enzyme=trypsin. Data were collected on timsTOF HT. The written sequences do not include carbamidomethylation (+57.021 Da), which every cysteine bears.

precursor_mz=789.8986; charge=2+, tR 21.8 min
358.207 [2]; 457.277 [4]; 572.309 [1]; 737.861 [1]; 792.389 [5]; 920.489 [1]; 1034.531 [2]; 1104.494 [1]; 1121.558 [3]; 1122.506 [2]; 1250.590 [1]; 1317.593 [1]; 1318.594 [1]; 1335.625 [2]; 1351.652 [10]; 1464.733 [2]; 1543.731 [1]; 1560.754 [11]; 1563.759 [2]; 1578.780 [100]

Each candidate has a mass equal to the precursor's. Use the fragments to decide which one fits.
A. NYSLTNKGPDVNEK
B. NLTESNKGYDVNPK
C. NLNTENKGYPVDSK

Option B, NLTESNKGYDVNPK. Matched fragment ions of the b and y series: 1 for A, 12 for B and 2 for C.

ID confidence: 99%
Fragment assignments:
- y3, 358.21
- y4, 457.28
- y5, 572.31
- y7, 792.39
- y8, 920.49
- y9, 1034.53
- y10, 1121.56
- y11, 1250.59
- y12, 1351.65
- y13, 1464.73
- b10, 1122.51
- b12, 1335.63
- b10-H2O, 1104.49
- b12-H2O, 1317.59
- b12-NH3, 1318.59
- prec, 1578.78